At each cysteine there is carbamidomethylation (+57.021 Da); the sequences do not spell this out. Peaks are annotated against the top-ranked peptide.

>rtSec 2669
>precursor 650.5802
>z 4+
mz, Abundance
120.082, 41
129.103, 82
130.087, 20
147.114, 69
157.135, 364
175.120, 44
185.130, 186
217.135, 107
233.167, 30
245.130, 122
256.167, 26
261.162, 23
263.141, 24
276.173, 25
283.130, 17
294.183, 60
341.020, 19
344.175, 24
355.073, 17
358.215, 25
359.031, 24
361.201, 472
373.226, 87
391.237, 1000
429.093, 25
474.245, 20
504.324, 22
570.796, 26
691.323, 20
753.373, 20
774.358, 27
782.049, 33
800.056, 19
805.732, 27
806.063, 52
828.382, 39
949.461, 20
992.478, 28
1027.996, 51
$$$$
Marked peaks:
| m/z | ion |
|---|---|
| 175.120 | y1 +R |
| 361.201 | y2 +W |
| 691.323 | y6 |
| 828.382 | y7 +H |
| 570.796 | y9^2+ +RR |
| 782.049 | y19^3+ |
| 805.732 | y20^3+ +A |
| 185.130 | b2 +AL |
| 256.167 | b3 +A |
| 344.175 | y2-17 |
| 157.135 | a2 |
| 120.082 | imm. F |
| 806.063 | y20^3+ isotope |
Top hit: ALASSGFKYLEYERRHGSGEWR - probable
Modified residues: none | Molecular formula: C116H171N35O34 | Error: +7.3 ppm | Explained intensity: 41% | Backbone bonds with an ion: 7 of 21 | From protein: Interferon regulatory factor 2-binding protein 1 (IRF2BP1, Q8IU81) | Taxon: Homo sapiens | Observed mass: 2598.292 Da

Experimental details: The sample was prepared from Homo sapiens. Digestion: trypsin. Dissociation method: HCD.